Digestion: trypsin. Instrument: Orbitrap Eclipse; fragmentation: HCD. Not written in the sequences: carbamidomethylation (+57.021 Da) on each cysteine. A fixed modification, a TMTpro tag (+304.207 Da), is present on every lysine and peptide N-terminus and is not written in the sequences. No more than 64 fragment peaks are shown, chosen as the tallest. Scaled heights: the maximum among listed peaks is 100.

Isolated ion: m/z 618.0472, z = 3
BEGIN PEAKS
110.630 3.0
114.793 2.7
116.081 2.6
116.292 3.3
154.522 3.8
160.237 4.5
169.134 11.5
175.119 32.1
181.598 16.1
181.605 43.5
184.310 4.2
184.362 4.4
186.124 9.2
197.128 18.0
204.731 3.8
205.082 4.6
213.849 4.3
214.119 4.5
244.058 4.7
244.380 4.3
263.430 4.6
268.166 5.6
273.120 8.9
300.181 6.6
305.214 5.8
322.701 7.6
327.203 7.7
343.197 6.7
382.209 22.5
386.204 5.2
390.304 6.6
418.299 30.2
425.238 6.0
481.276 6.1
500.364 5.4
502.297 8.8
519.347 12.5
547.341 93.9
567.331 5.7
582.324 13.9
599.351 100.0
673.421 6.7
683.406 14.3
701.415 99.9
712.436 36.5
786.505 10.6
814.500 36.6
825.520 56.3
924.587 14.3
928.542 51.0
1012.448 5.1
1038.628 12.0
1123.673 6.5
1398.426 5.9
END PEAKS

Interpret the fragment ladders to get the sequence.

The 3+ precursor ion, m/z 618.0472, has neutral mass 1851.120 Da.

y series, reading in from the C-terminus, initial value water plus a proton (19.018):
y1 175.119: +156.101 = R
y ion 502.297: +327.178 = a gap (residues unknown)
y ion 599.351: +97.054 = P
y ion 712.436: +113.085 = L/I
y ion 825.520: +113.084 = L/I
y ion 924.587: +99.067 = V
y ion 1038.628: +114.041 = N
Subtracting the last y ion from MH+: 813.50 = a gap (residues unknown)

b series, N-terminal residue first, counted from a proton (1.007):
b1 418.299: +417.292 = L/I with the terminal +304.21
b2 547.341: +129.042 = E
b4 701.415: +154.074 = maybe G + P; order not shown
b5 814.500: +113.085 = L/I
b6 928.542: +114.042 = N

These steps get as far as LE(154.074 Da)LNVLLP(327.178 Da)R, leaving the gaps open. Leu and Ile weigh the same, so both are written L.

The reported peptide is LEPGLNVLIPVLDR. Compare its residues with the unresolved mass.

PG accounts for the 154.074 gap (calc. 154.074).
VLD accounts for the 327.178 gap (calc. 327.179).
Total: 1851.115 Da calculated, 1851.120 Da from the precursor.

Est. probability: 99%
Marked peaks:
m/z 169.13: int. PV-CO
m/z 175.12: y(1)
m/z 186.12: int. NV-CO
m/z 197.13: int. PV
m/z 214.12: int. NV
m/z 268.17: int. PGL
m/z 273.12: y(2)-NH3
m/z 300.18: y(5)²⁺
m/z 305.21: cleaved tag
m/z 327.20: int. LNV
m/z 382.21: int. PGLN
m/z 386.20: y(3)-NH3
m/z 390.30: a(1)
m/z 418.30: b(1)
m/z 425.24: int. PVLD
m/z 481.28: int. PGLNV
m/z 502.30: y(4)
m/z 519.35: a(2)
m/z 547.34: b(2)
m/z 582.32: y(5)-NH3
m/z 599.35: y(5)
m/z 673.42: a(4)
m/z 683.41: b(4)-H2O
m/z 701.42: b(4)
m/z 712.44: y(6)
m/z 786.51: a(5)
m/z 814.50: b(5)
m/z 825.52: y(7)
m/z 924.59: y(8)
m/z 928.54: b(6)
m/z 1038.63: y(9)
m/z 1123.67: b(8)-NH3